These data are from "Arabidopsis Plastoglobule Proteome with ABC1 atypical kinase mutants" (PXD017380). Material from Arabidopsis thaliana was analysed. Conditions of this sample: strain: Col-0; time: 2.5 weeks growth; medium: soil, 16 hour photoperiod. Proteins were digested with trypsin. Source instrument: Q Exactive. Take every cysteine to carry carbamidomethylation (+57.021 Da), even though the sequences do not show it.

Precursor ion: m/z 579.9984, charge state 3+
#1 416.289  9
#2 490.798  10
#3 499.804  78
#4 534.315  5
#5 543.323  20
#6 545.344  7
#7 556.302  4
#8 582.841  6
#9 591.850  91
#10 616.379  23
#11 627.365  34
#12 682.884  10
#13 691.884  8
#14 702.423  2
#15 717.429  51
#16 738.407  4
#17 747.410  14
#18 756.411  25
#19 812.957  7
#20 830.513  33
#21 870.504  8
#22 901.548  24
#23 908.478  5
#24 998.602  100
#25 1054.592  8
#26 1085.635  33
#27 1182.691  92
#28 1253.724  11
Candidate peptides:
1. LLEEAPSPALTAELRK (99%)
Monoisotopic mass: 1736.9672 Da
Precursor error: +3.5 ppm
Share of listed intensity explained: 96%
Backbone bonds with an ion: 12 of 15
Assignments:
#1 416.289  9 <unassigned>
#2 490.798  10 <y9-H2O²⁺>
#3 499.804  78 <y9²⁺>
#4 534.315  5 <y10-H2O²⁺>
#5 543.323  20 <y10²⁺>
#6 545.344  7 <y4>
#7 556.302  4 <b5>
#8 582.841  6 <y11-H2O²⁺>
#9 591.850  91 <y11²⁺>
#10 616.379  23 <y5>
#11 627.365  34 <y12²⁺>
#12 682.884  10 <y13-H2O²⁺>
#13 691.884  8 <y13²⁺>
#14 702.423  2 <unassigned>
#15 717.429  51 <y6>
#16 738.407  4 <unassigned>
#17 747.410  14 <y14-H2O²⁺>
#18 756.411  25 <y14²⁺>
#19 812.957  7 <y15²⁺>
#20 830.513  33 <y7>
#21 870.504  8 <unassigned>
#22 901.548  24 <y8>
#23 908.478  5 <b9>
#24 998.602  100 <y9>
#25 1054.592  8 <unassigned>
#26 1085.635  33 <y10>
#27 1182.691  92 <y11>
#28 1253.724  11 <y12>